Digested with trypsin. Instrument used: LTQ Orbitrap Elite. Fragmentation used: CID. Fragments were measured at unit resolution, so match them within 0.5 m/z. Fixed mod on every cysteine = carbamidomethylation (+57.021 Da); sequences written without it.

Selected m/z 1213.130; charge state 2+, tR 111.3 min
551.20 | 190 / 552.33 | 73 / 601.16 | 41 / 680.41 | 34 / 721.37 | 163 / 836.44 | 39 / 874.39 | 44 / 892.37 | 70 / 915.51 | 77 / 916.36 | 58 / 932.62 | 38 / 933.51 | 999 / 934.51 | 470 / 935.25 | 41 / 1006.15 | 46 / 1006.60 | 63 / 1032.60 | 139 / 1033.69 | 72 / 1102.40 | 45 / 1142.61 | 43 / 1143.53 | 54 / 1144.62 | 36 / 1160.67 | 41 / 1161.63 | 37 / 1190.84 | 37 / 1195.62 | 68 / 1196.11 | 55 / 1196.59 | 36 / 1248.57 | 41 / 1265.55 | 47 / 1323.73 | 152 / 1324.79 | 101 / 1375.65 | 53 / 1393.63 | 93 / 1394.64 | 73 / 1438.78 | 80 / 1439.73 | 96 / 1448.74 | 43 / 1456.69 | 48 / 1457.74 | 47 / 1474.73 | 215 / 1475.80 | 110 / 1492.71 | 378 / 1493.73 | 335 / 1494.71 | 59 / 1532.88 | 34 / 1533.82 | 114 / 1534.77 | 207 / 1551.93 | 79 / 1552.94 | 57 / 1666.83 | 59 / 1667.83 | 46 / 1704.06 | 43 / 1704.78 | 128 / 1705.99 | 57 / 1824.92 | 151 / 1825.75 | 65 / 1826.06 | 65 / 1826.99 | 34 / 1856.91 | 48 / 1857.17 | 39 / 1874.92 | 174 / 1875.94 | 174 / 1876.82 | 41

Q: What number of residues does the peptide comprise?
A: A total of 22 residues.

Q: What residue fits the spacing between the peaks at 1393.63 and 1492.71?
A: The gap comes to 99.08. The residue that fits is valine (V), residue mass 99.07.

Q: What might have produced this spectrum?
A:
  LMGLWGTDLDYQVPDGLPPLPK [very high]

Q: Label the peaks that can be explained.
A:
ion	m/z
y5	551.20
y5 isotope	552.33
y7	721.37
y8	836.44
b8	874.39
y9-H2O	915.51
y9-H2O isotope	916.36
y9	933.51
y9 isotope	934.51
y18++	1006.15
y10	1032.60
y10 isotope	1033.69
b10	1102.40
y11-H2O	1142.61
y11	1160.67
y11 isotope	1161.63
b11-NH3	1248.57
b11	1265.55
y12	1323.73
y12 isotope	1324.79
b12-H2O	1375.65
b12	1393.63
b12 isotope	1394.64
y13	1438.78
b13-H2O	1474.73
b13-H2O isotope	1475.80
b13	1492.71
b13 isotope	1493.73
y14-H2O	1533.82
y14-NH3	1534.77
y14	1551.93
y14 isotope	1552.94
y15	1666.83
y15 isotope	1667.83
b15	1704.78
y17	1824.92
y17 isotope	1825.75
b17-H2O	1856.91
b17	1874.92
b17 isotope	1875.94